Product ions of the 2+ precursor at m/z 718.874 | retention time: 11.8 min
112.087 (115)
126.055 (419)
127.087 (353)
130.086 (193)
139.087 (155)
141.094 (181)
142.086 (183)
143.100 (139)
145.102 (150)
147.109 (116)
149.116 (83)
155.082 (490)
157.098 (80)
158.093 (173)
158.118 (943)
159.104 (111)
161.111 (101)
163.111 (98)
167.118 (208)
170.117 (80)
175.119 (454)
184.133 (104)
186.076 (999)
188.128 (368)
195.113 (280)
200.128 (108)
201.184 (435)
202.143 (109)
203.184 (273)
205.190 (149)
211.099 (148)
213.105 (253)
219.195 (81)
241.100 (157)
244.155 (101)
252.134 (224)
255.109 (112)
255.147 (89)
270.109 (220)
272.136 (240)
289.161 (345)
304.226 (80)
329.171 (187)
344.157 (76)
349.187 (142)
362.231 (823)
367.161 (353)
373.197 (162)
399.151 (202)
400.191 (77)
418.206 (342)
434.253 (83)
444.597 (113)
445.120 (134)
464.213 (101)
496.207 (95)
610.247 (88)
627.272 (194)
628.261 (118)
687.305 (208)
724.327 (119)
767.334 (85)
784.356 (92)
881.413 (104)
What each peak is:
- y(1), 175.119
- y(2), 289.161
- y(3), 418.206
- y(6), 687.305
- y(6)(2+), 344.157
- y(7), 784.356
- y(8), 881.413
- b(1), 362.231
- y(1)-NH3, 158.093
- y(2)-NH3, 272.136
- y(3)-H2O, 400.191
- y(7)-NH3, 767.334
- PPG internal, 252.134
- PGD internal, 270.109
- PPPG internal, 349.187
- PPGD internal, 367.161
- PGDE internal, 399.151
- PPPGD internal, 464.213
- PPGDE internal, 496.207
- PPGDEN internal, 610.247
- imm R-NH3, 112.087
Likeliest peptide: (+304.21)-GPPPPPGDENR
Probability: 99%
Alternative assignments: n/a
Chemical formula: C55[13C]7H97N18[15N]O20; Calculated monoisotopic mass: 1435.7362 Da; Matched intensity: 34%; Protein: Splicing factor 3b, subunit 2 (Predicted), isoform CRA_a (Sf3b2, A6HZ38); Position in protein: 231-241; Measured neutral mass: 1435.733 Da; Order not shown by the fragments: P6-D8

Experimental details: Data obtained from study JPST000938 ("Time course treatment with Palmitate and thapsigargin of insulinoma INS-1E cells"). The biological source of the sample is Rattus rattus. Experimental condition: material: INS-1E insulinoma cells; strain: INS-1E. Digested with trypsin. Acquisition details: instrument LTQ Orbitrap Velos, fragmentation HCD.